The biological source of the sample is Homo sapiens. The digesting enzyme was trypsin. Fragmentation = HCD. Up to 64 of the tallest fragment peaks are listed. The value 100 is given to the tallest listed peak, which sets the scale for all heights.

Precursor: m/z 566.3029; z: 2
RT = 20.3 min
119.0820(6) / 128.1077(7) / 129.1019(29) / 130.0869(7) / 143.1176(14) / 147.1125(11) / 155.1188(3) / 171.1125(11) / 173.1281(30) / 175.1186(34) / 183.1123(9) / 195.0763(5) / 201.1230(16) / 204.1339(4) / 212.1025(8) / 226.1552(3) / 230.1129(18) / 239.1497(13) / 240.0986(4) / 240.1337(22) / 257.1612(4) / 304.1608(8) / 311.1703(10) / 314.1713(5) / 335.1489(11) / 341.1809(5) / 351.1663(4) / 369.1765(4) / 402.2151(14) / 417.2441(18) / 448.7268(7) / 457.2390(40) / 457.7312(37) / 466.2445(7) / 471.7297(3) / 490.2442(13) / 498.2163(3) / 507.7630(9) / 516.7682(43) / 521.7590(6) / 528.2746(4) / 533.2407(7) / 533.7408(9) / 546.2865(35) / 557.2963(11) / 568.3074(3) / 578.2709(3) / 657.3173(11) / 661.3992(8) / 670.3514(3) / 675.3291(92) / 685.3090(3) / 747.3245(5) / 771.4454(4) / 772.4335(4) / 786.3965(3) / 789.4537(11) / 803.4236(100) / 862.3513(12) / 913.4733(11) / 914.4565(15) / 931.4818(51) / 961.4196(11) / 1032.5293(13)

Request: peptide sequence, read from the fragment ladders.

With m/z 566.3029 and charge 2+, the precursor has a neutral mass of 1130.591 Da.

From a start of water plus a proton (19.018), the y ions read from the C-terminal end:
y1 175.1186: +156.1008 = R
y2 304.1608: +129.0422 = E
y3 417.2441: +113.0833 = L/I
y4 546.2865: +129.0424 = E
y5 675.3291: +129.0426 = E
y6 803.4236: +128.0945 = K
y7 931.4818: +128.0582 = Q
y8 1032.5293: +101.0475 = T
Interval from the last y ion to the full peptide (MH+): 99.07 = V

It matches VTQKEELER, which is 1130.593 Da by calculation. The mass differences alone cannot distinguish L from I.

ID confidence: very high
Fragment matches: 175.1186 is y1 | 304.1608 is y2 | 417.2441 is y3 | 546.2865 is y4 | 675.3291 is y5 | 803.4236 is y6 | 402.2151 is y6²⁺ | 931.4818 is y7 | 466.2445 is y7²⁺ | 1032.5293 is y8 | 516.7682 is y8²⁺ | 201.1230 is b2 | 528.2746 is y4-H2O | 657.3173 is y5-H2O | 786.3965 is y6-NH3 | 913.4733 is y7-H2O | 914.4565 is y7-NH3 | 457.2390 is y7-H2O²⁺ | 457.7312 is y7-NH3²⁺ | 507.7630 is y8-H2O²⁺ | 183.1123 is b2-H2O | 311.1703 is b3-H2O | 568.3074 is b5-H2O | 173.1281 is a2 | 557.2963 is p-H2O²⁺ | 212.1025 is internal TQ-H2O | 230.1129 is internal TQ | 257.1612 is internal QK